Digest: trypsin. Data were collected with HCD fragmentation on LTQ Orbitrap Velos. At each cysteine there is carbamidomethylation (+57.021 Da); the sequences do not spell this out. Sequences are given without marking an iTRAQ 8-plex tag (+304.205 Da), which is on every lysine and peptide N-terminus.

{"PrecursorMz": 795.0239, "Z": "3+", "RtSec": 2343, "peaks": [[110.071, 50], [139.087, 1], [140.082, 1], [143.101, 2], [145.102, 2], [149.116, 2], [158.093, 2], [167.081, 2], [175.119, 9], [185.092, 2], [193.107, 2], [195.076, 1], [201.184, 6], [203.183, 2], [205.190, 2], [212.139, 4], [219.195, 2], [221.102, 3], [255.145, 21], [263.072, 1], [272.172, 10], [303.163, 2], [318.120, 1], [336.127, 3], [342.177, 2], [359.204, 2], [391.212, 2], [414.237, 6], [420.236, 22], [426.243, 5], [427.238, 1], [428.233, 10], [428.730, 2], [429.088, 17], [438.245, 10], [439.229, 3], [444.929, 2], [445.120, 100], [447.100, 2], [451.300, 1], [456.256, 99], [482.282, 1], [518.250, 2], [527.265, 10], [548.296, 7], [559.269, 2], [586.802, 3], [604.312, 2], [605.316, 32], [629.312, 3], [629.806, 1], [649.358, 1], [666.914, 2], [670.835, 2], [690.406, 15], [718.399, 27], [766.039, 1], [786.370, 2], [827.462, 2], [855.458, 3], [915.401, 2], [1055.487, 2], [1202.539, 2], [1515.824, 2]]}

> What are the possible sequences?
DQGLHM(ox)DFGM(ox)ENTDPSPR - 99%

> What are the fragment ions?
{"y1 +R": 175.119, "y2 +P": 272.172, "y3 +S": 359.204, "y4 +P": 456.256, "y7 +NTD": 786.370, "y8 +E": 915.401, "b1 +D": 420.236, "b2 +Q": 548.296, "b3 +G": 605.316, "b4 +L": 718.399, "b5 +H": 855.458, "b5^2+": 428.233, "b7^2+ +M(ox)D": 559.269, "y1-NH3": 158.093, "y2-NH3": 255.145, "y3-NH3": 342.177, "y4-H2O": 438.245, "y4-NH3": 439.229, "y11-CH4SO": 1202.539, "a4": 690.406, "a5": 827.462, "internal PS-H2O": 167.081, "internal PS": 185.092, "internal M(ox)D": 263.072, "H immonium": 110.071, "b5^2+ 13C": 428.730}

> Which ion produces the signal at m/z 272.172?
You are looking at y2 at m/z 272.172, which corresponds to the last 2 residues (PR), charge 1+.

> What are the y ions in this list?
y1, y2, y3, y4, y7 and y8.

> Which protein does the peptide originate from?
SMCR8-C9orf72 complex subunit (Smcr8, D3ZJR6, Rattus norvegicus), residues 621 to 638.

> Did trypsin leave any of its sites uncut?
No missed sites.